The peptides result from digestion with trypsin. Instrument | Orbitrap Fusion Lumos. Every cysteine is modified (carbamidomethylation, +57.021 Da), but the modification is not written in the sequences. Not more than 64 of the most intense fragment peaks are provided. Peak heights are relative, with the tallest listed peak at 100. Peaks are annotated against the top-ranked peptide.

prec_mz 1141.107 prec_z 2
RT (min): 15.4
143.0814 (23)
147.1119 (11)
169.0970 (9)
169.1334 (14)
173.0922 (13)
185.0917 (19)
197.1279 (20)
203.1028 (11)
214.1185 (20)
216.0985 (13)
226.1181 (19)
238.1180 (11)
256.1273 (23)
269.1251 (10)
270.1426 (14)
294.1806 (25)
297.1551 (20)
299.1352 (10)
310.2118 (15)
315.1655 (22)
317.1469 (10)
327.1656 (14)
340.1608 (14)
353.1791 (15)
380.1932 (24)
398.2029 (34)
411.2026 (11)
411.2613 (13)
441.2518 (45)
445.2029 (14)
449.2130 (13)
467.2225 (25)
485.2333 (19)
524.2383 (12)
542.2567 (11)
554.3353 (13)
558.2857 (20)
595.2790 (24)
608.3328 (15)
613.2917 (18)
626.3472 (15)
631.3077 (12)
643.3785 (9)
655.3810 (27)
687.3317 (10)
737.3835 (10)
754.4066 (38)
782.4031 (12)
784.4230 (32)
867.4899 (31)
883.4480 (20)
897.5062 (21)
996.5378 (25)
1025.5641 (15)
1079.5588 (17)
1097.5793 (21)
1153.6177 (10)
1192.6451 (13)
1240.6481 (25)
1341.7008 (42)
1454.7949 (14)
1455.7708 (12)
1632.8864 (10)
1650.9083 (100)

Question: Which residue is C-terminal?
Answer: The residue is lysine (K).

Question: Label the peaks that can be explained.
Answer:
147.1119 → y1
294.1806 → y2
441.2518 → y3
554.3353 → y4
655.3810 → y5
784.4230 → y6
897.5062 → y7
1025.5641 → y8
1153.6177 → y9
1240.6481 → y10
1341.7008 → y11
1454.7949 → y12
1650.9083 → y14
143.0814 → b2
214.1185 → b3
315.1655 → b4
631.3077 → b7
1632.8864 → y14-H2O
297.1551 → b4-H2O
398.2029 → b5-H2O
485.2333 → b6-H2O
613.2917 → b7-H2O
169.1334 → int. PV-CO
173.0922 → int. AT
185.0917 → int. TT-H2O
197.1279 → int. PV
203.1028 → int. TT
216.0985 → int. SQ
226.1181 → int. QP
299.1352 → int. TSQ-H2O
310.2118 → int. PVL
317.1469 → int. TSQ
411.2613 → int. PVLT
445.2029 → int. TSQQ
626.3472 → int. PVLTSQ

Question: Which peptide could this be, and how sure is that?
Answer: AAATTSQPVLTSQQIETIFFK (very strong)

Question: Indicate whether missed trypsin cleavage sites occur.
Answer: No site was missed.

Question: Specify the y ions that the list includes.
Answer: y1, y2, y3, y4, y5, y6, y7, y8, y9, y10, y11, y12 and y14.

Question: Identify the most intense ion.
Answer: At m/z 1650.9083: y14, corresponding to the last 14 residues (PVLTSQQIETIFFK), charge 1+.

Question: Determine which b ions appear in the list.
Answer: b2, b3, b4 and b7.